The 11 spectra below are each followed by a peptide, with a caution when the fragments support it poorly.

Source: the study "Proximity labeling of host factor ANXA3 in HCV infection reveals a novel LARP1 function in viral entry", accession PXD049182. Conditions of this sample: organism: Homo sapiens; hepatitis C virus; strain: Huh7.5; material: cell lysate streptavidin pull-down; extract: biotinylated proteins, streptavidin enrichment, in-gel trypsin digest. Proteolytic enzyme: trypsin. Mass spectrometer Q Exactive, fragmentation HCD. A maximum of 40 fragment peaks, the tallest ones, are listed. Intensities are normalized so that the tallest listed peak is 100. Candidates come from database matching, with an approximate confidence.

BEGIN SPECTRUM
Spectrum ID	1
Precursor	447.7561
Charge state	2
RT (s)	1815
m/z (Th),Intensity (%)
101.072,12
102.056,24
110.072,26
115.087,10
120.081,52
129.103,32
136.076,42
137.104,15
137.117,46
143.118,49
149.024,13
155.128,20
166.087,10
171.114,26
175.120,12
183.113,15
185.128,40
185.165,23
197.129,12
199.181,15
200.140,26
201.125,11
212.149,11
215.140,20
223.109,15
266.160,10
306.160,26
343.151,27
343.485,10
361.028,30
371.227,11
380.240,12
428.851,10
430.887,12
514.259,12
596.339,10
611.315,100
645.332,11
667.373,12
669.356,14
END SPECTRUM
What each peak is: 185.128 [y1], 514.259 [y4], 611.315 [y5], 306.160 [y5^2+], 171.114 [b2], 143.118 [a2], 101.072 [Q immonium]
First choice: GIIPNQSR[Label:13C(6)15N(4)]
Confidence in the match: near certain, 98%
Modified residues: a heavy SILAC label on R8
Theoretical neutral mass: 893.4958 Da

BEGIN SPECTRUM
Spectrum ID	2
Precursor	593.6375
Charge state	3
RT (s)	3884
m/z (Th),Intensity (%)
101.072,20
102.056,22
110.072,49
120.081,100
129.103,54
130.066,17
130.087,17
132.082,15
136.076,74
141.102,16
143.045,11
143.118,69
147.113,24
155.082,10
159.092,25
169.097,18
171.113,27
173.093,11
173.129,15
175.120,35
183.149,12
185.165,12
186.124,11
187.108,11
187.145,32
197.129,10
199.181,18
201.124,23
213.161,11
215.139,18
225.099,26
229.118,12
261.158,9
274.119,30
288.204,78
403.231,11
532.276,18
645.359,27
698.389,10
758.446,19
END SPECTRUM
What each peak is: 175.120 [y1], 288.204 [y2], 403.231 [y3], 532.276 [y4], 645.359 [y5], 758.446 [y6], 274.119 [a2], 201.124 [int DL-CO], 229.118 [int DL], 102.056 [E immonium], 110.072 [H immonium], 120.081 [F immonium], 136.076 [Y immonium], 159.092 [W immonium]
First choice: DWSH[Carbamidomethyl]YFKIIEDLR
Confidence in the match: long shot, 30%
Other candidates: DWSHYFK[Carbamidomethyl]IIEDLR (long shot, 25%); D[Carbamidomethyl]WSHYFKIIEDLR (long shot, 10%); [Carbamidomethyl]-DWSHYFKIIEDLR (long shot, 5%)
Same sequence; the site is what is uncertain.

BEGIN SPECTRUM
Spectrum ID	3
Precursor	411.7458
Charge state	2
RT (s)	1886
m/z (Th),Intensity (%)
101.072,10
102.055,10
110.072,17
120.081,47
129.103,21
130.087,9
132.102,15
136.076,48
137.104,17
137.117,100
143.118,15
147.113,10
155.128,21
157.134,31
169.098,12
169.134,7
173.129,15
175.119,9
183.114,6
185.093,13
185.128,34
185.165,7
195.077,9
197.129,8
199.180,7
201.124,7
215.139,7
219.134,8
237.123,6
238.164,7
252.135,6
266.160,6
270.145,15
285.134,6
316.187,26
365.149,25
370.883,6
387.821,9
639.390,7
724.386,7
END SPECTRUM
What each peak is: 132.102 [y1], 219.134 [y2], 316.187 [y3], 238.164 [b2], 201.124 [y2-H2O]
First choice: TK[Label:13C(6)15N(2)]PATPSL
Confidence in the match: toss-up, 60%

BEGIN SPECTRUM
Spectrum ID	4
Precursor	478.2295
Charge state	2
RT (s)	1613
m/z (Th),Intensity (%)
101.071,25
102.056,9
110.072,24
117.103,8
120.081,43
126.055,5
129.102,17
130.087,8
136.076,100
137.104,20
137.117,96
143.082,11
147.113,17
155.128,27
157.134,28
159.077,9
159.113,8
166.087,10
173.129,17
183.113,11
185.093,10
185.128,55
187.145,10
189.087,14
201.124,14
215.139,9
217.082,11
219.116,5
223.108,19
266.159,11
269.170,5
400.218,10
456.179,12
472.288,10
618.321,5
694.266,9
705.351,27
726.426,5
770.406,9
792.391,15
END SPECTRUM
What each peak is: 185.128 [y1], 400.218 [y3], 618.321 [y5], 705.351 [y6], 792.391 [y7], 223.108 [a2], 120.081 [F immonium], 136.076 [Y immonium]
First choice: YSSAFTNR[Label:13C(6)15N(4)]
Confidence in the match: near certain, 99%
Modified residues: a heavy SILAC label on R8
Theoretical neutral mass: 954.4435 Da

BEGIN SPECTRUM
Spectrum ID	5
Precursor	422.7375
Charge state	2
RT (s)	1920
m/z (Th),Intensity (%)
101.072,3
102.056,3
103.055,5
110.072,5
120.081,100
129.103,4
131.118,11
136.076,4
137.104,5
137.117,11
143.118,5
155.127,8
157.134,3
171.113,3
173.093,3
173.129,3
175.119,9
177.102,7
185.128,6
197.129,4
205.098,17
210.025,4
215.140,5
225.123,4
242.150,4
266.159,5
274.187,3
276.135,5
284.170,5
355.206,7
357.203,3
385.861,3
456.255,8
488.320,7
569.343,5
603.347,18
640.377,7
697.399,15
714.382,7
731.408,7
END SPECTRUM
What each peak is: 155.127 [y1], 284.170 [y2], 355.206 [y3], 456.255 [y4], 569.343 [y5], 640.377 [y6], 697.399 [y7], 205.098 [b2], 276.135 [b3], 137.117 [y1-H2O], 266.159 [y2-H2O], 177.102 [a2], 157.134 [int AL-CO], 173.093 [int TA], 185.128 [int AL], 197.129 [int LT-H2O], 215.140 [int LT], 242.150 [int GAL], 102.056 [E immonium], 120.081 [F immonium]
First choice: FGALTAEK[Label:13C(6)15N(2)]
Confidence in the match: near certain, 99%
Modified residues: a heavy SILAC label on K8
Theoretical neutral mass: 843.4582 Da

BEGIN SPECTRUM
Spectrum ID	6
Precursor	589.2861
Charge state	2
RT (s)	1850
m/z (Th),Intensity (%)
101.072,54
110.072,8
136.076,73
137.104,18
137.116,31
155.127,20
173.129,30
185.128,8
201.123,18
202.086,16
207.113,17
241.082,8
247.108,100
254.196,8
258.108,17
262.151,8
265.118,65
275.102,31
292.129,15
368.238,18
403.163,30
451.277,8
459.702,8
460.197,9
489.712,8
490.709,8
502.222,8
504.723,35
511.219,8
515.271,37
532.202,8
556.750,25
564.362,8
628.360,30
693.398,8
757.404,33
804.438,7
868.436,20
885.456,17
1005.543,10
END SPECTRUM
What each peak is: 155.127 [y1], 254.196 [y2], 368.238 [y3], 515.271 [y4], 628.360 [y5], 757.404 [y6], 885.456 [y7], 137.116 [y1-H2O], 451.277 [y4-CH4SO], 564.362 [y5-CH4SO], 868.436 [y7-NH3], 275.102 [b2-H2O], 403.163 [b3-H2O], 532.202 [b4-H2O], 265.118 [a2], 258.108 [int QE], 292.129 [int YQ], 101.072 [Q immonium], 136.076 [Y immonium]
First choice: EYQELM[Oxidation]NVK[Label:13C(6)15N(2)]
Confidence in the match: near certain, 99%
Modified residues: oxidation on M6 and a heavy SILAC label on K9
Theoretical neutral mass: 1176.5576 Da

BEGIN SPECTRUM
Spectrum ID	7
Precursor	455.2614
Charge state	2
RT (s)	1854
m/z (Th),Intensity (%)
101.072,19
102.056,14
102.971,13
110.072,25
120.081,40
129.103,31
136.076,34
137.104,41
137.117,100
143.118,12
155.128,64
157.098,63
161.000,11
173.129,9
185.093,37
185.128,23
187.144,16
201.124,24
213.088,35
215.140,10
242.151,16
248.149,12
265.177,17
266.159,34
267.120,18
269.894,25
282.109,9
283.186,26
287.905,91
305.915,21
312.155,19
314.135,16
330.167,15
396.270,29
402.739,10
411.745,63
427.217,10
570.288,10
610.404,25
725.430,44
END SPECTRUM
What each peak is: 155.128 [y1], 283.186 [y2], 396.270 [y3], 610.404 [y5], 725.430 [y6], 411.745 [y7^2+], 185.093 [b2], 137.117 [y1-H2O], 265.177 [y2-H2O], 266.159 [y2-NH3], 402.739 [y7-H2O^2+], 282.109 [b3-H2O], 157.098 [a2], 312.155 [int DTI-H2O], 314.135 [int PDT], 330.167 [int DTI], 427.217 [int PDTI], 101.072 [Q immonium]
First choice: SPDTILQK[Label:13C(6)15N(2)]
Confidence in the match: near certain, 99%
Modified residues: a heavy SILAC label on K8
Theoretical neutral mass: 908.5058 Da

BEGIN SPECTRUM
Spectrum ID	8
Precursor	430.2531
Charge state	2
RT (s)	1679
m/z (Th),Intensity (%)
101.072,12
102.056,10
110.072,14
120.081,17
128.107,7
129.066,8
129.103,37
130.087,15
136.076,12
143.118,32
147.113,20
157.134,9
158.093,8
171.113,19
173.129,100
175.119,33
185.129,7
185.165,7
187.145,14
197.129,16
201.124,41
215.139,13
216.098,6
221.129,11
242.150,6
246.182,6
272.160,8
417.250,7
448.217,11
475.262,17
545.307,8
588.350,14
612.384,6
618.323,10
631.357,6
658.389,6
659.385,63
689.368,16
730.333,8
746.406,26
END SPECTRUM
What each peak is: 175.119 [y1], 475.262 [y4], 588.350 [y5], 659.385 [y6], 201.124 [b2], 272.160 [b3], 158.093 [y1-NH3], 173.129 [a2], 157.134 [int IA-CO], 185.129 [int IA], 187.145 [int LT-CO], 197.129 [int LT-H2O], 215.139 [int LT], 101.072 [Q immonium]
First choice: SIALTQAR
Confidence in the match: long shot, 35%
Other candidates: TM[Oxidation]LLLSR[Label:13C(6)15N(4)] (long shot, 10%)
Another sequence also explains some of the peaks.

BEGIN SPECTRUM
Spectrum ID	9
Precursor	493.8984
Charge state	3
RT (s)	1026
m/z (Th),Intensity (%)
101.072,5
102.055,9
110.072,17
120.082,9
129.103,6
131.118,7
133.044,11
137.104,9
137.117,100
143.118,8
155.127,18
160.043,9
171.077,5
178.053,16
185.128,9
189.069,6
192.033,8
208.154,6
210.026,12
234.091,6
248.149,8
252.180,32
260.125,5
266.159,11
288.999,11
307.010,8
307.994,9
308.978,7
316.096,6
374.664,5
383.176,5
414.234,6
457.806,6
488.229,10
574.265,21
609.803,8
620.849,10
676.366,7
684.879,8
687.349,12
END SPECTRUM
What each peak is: 185.128 [y1], 414.234 [y3], 574.265 [y4], 687.349 [y5], 609.803 [y9^2+], 133.044 [a1], 234.091 [a2], 101.072 [Q immonium], 102.055 [E immonium], 110.072 [H immonium]
First choice: C[Carbamidomethyl]TK[Label:13C(6)15N(2)]EEHLC[Carbamidomethyl]TQR[Label:13C(6)15N(4)]
Confidence in the match: likely, 70%

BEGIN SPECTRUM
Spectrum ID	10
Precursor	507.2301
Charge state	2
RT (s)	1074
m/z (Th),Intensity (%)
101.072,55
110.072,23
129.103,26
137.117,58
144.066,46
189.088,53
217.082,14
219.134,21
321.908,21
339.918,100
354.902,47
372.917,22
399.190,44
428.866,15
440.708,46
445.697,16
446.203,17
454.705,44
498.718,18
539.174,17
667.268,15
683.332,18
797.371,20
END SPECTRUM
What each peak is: 683.332 [y5], 797.371 [y6], 399.190 [y6^2+], 217.082 [b2], 137.117 [y1-H2O], 189.088 [a2], 498.718 [precursor-NH3^2+]
First choice: TDNYMYAK[Label:13C(6)15N(2)]
Confidence in the match: toss-up, 45%

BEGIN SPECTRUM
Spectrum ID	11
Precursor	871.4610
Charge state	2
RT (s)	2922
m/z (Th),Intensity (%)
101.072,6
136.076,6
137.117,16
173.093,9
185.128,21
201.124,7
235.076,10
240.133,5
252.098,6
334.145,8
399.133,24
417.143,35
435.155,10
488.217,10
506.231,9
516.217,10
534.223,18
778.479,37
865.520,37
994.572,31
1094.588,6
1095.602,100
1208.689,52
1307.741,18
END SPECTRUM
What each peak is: 185.128 [y1], 778.479 [y7], 865.520 [y8], 994.572 [y9], 1095.602 [y10], 1208.689 [y11], 1307.741 [y12], 435.155 [b4], 534.223 [b5], 417.143 [b4-H2O], 516.217 [b5-H2O], 173.093 [a2], 506.231 [a5], 235.076 [int SM[Oxidation]], 240.133 [int PAA], 334.145 [int SM[Oxidation]V], 101.072 [Q immonium]
First choice: EASM[Oxidation]VITESPAALQLR[Label:13C(6)15N(4)]
Confidence in the match: very likely, 90%
Modified residues: oxidation on M4 and a heavy SILAC label on R16
Theoretical neutral mass: 1740.8956 Da